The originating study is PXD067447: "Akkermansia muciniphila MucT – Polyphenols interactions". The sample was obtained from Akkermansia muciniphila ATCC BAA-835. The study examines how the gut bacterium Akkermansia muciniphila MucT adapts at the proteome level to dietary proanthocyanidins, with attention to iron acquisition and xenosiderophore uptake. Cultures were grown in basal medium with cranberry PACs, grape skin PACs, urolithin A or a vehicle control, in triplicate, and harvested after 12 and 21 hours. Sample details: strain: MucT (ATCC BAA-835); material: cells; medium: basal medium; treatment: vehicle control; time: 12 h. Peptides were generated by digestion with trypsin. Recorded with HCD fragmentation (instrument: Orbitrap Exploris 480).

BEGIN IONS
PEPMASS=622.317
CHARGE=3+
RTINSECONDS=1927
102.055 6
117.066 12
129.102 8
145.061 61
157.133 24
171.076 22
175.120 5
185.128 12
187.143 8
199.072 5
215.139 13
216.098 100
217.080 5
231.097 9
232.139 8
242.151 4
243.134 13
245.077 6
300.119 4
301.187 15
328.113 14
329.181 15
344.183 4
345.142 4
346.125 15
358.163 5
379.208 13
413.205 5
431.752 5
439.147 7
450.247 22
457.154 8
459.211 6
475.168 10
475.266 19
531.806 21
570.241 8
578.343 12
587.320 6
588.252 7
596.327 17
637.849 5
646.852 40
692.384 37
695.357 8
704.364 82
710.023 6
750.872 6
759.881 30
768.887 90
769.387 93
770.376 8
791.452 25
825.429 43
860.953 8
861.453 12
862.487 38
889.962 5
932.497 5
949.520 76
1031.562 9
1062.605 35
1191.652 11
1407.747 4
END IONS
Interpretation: SGALEDTELSAVNKAFGR [secure, 99%]
Modified residues: none
Formula: C79H129N23O29
Residues whose order the peaks leave open: S1-G2
Annotation: 102.06 imm. E, 117.07 a2, 145.06 b2, 157.13 internal AL-28, 175.12 y1, 185.13 internal AL, 199.07 internal DT-18, 215.14 internal LE-28, 216.10 b3, 217.08 internal DT, 231.10 internal TE, 232.14 y2, 242.15 internal GAL, 243.13 internal LE, 245.08 internal ED, 301.19 a4, 328.11 internal EDT-18, 329.18 b4, 344.18 internal TEL, 346.13 internal EDT, 358.16 internal LED, 379.21 y3, 431.75 y8^2, 450.25 y4, 459.21 internal LEDT, 475.17 internal EDTE, 475.27 y9^2, 531.81 y10^2, 578.34 y5, 587.32 y11-18^2, 596.33 y11^2, 637.85 y12-18^2, 646.85 y12^2, 692.38 y6, 695.36 y13-18^2, 704.36 y13^2, 759.88 y14-18^2, 768.89 y14^2, 769.39 y14^2 isotope, 791.45 y7, 825.43 y15^2, 860.95 y16^2, 861.45 y16^2 isotope, 862.49 y8, 932.50 y9-17, 949.52 y9, 1062.61 y10, 1191.65 y11